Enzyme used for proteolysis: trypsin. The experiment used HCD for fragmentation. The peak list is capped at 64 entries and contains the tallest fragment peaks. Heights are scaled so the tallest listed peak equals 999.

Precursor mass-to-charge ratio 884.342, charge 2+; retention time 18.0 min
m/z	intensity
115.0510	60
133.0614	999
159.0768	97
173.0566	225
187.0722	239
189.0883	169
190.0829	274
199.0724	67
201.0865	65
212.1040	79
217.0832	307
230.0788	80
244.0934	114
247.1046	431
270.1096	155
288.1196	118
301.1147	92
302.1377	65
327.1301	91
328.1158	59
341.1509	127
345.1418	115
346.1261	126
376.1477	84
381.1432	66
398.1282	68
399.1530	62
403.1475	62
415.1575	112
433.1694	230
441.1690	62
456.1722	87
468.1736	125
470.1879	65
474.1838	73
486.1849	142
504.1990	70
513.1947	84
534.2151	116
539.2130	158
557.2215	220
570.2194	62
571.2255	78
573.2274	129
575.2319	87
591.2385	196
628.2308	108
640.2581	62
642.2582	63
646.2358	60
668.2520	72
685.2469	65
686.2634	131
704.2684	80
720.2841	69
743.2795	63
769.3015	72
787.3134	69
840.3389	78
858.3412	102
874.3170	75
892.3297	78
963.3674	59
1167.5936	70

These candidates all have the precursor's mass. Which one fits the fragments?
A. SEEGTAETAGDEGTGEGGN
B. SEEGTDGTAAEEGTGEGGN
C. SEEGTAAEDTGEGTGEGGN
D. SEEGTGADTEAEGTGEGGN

Candidate A, SEEGTAETAGDEGTGEGGN. Matches (b and y ions) = 15 for A, 12 for B, 13 for C and 12 for D.

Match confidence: almost certain, 99%
Assigned peaks:
mz,ion
133.0614,y1 +N
190.0829,y2 +G
247.1046,y3 +G
376.1477,y4 +E
433.1694,y5 +G
534.2151,y6 +T
591.2385,y7 +G
720.2841,y8 +E
892.3297,y10 +GD
963.3674,y11 +A
217.0832,b2 +SE
346.1261,b3 +E
403.1475,b4 +G
504.1990,b5 +T
575.2319,b6 +A
115.0510,y1-18
173.0566,y2-17
230.0788,y3-17
415.1575,y5-18
573.2274,y7-18
874.3170,y10-18
199.0724,b2-18
328.1158,b3-18
486.1849,b5-18
557.2215,b6-18
686.2634,b7-18
787.3134,b8-18
189.0883,a2
159.0768,int(GT)
187.0722,int(EG)
201.0865,int(AE)
244.0934,int(AGD)
270.1096,int(EGT-18)
288.1196,int(EGT)
301.1147,int(GEGG)
302.1377,int(TAE)
345.1418,int(TAGD)